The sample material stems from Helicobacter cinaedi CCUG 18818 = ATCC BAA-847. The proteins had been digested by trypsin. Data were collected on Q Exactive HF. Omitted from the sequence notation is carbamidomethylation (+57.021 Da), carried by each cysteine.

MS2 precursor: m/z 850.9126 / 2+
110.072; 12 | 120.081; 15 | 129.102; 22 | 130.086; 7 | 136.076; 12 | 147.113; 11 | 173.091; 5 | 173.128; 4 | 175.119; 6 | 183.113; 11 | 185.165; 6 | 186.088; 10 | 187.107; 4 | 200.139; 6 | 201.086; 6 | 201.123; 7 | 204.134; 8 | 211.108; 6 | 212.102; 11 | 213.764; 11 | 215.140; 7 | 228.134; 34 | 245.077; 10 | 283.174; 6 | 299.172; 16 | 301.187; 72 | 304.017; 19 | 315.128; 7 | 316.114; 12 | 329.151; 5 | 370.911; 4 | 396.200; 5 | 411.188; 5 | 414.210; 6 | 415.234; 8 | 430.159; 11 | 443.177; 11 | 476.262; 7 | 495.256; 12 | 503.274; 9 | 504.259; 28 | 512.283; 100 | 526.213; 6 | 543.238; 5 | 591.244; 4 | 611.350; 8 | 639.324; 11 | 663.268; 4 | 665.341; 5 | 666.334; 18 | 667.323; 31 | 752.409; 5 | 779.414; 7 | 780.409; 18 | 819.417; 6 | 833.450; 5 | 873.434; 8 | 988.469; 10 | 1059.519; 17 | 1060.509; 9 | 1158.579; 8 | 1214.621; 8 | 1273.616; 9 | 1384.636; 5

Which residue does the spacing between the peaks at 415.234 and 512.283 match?
The spacing of 97.049 matches proline (P), whose residue mass is 97.053.

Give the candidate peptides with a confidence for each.
1) INAEDVAN[Deamidated]DFVPNPGK [98%]

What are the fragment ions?
147.113: y1 +K
204.134: y2 +G
301.187: y3 +P
415.234: y4 +N
512.283: y5 +P
611.350: y6 +V
988.469: y9 +N[Deamidated]DF
1059.519: y10 +A
1158.579: y11 +V
1273.616: y12 +D
228.134: b2 +IN
299.172: b3 +A
543.238: b5 +ED
129.102: y1-18
130.086: y1-17
187.107: y2-17
283.174: y3-18
495.256: y5-17
1384.636: y13-18
211.108: b2-17
411.188: b4-17
526.213: b5-17
200.139: a2
173.091: internal AE-28
186.088: internal NA
201.086: internal AE
212.102: internal PN
245.077: internal ED
315.128: internal NAE
316.114: internal AED
430.159: internal NAED
120.081: imm. F